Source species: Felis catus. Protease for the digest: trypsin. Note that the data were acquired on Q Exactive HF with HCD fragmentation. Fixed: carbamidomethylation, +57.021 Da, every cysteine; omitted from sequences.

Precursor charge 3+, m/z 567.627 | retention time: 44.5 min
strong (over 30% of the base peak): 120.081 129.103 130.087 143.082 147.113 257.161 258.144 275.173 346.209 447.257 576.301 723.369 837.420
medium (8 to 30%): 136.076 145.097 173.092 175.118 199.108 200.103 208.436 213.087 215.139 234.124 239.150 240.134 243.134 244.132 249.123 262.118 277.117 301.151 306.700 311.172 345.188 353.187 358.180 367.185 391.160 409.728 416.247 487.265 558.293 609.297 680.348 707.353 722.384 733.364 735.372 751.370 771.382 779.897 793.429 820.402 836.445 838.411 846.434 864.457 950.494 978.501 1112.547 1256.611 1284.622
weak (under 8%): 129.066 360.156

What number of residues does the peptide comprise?
Length: 15 residues.

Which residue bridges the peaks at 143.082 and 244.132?
The spacing comes out at 101.050. That corresponds to threonine (T), residue mass 101.048.

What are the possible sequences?
1. AATSRYTLNFETAQK	confident

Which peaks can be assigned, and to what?
F immonium 120.081, y1-H2O 129.103, y1-NH3 130.087, Y immonium 136.076, b2 143.082, AT-CO internal 145.097, y1 147.113, AT internal 173.092, AQ internal 200.103, TL internal 215.139, NF-CO internal 234.124, b3 244.132, FE-CO internal 249.123, y2-H2O 257.161, y2-NH3 258.144, NF internal 262.118, y2 275.173, FE internal 277.117, TAQ internal 301.151, TSR internal 345.188, y3 346.209, y6-H2O^2 353.187, b7-H2O^2 367.185, NFE internal 391.160, y4 447.257, b5 487.265, y5-H2O 558.293, y5 576.301, y6 723.369, b7-H2O 733.364, b7 751.370, y13-NH3^2 771.382, y13^2 779.897, y7 837.420, b8 864.457, y8 950.494, b9 978.501

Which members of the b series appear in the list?
b2, b3, b5, b7, b8 and b9.

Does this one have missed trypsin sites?
After R5; 1 in total.

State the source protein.
Versican core protein (VCAN, A0ABI7Z9G7), residues 157 to 171.